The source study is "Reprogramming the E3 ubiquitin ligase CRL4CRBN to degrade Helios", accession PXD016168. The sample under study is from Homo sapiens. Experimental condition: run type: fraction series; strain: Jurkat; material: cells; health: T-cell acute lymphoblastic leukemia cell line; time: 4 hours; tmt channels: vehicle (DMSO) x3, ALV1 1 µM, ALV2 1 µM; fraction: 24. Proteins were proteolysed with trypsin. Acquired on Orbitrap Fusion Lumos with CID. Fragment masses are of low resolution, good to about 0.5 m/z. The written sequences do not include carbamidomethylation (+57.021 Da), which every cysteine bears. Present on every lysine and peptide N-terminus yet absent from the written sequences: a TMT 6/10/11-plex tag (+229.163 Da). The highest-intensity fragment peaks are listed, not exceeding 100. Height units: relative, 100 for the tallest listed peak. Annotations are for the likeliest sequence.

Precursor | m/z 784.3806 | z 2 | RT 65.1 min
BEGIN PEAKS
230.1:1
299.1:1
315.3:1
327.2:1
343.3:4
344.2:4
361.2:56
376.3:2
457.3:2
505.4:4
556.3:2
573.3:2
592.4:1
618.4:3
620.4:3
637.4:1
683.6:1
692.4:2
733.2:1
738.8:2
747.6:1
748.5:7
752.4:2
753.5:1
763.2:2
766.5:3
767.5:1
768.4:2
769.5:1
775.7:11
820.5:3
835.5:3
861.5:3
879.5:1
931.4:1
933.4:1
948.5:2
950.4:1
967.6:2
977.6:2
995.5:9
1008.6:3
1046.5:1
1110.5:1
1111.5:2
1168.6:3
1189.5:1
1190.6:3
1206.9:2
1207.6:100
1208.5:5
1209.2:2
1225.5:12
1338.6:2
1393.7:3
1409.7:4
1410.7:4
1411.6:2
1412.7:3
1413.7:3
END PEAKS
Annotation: 361.2 y2 | 573.3 y4 | 820.5 y6 | 1111.5 y8 | 1225.5 y9 | 343.3 b1 | 457.3 b2 | 620.4 b3 | 748.5 b4 | 835.5 b5 | 995.5 b6 | 1207.6 b8 | 1393.7 b9 | 1190.6 b8-NH3 | 775.7 parent-H2O++
Likeliest peptide: INYQSCPDWR, probability 99%
Modifications: only the fixed ones
Calculated mass: 1566.7452 Da
Explained intensity: 71%
Bonds covered: 8 of 9
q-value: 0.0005
Protein match: ADP-ribosyl cyclase/cyclic ADP-ribose hydrolase 1 (CD38, P28907)
Measured neutral mass: 1566.747 Da